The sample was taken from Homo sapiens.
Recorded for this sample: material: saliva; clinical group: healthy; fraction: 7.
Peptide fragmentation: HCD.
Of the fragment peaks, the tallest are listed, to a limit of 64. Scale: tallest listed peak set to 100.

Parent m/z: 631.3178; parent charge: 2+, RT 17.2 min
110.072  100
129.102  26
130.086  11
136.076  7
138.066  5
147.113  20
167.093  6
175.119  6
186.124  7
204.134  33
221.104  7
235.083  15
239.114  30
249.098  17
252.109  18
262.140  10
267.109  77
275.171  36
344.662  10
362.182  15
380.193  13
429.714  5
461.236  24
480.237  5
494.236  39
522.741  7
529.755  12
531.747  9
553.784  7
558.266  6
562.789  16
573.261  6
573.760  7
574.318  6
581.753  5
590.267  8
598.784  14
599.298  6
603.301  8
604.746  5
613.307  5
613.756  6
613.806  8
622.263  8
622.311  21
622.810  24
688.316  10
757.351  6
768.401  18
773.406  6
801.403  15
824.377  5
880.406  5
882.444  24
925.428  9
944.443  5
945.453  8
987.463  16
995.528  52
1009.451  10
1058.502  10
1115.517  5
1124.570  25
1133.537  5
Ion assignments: immonium H 110.072 | y1-H2O 129.102 | y1-NH3 130.086 | y1 147.113 | y2-H2O 186.124 | y2 204.134 | a2 239.114 | b2-H2O 249.098 | NH internal 252.109 | b2 267.109 | y3 275.171 | b6^2 344.662 | b3-H2O 362.182 | b3 380.193 | b8^2 429.714 | y5 461.236 | b4 494.236 | b10^2 529.755 | y11-H2O^2 553.784 | b11^2 558.266 | y11^2 562.789 | y6 574.318 | precursor-H2O^2 622.311 | precursor-NH3^2 622.810 | b6 688.316 | y8 768.401 | a7 773.406 | b7 801.403 | y9 882.444 | b9 987.463 | y10 995.528 | b10 1058.502 | b11 1115.517 | y11 1124.570
Putative peptide: HEINHGIGQ(deam)AGK, probability 0.99
Mods: deamidation on Q9 | Molecular formula: C53H84N18O18 | Monoisotopic mass: 1260.6211 Da | Mass error: -0.0 ppm | Bonds covered: 10 of 11 | Protein: Suprabasin (SBSN, Q6UWP8) | Taxon: Homo sapiens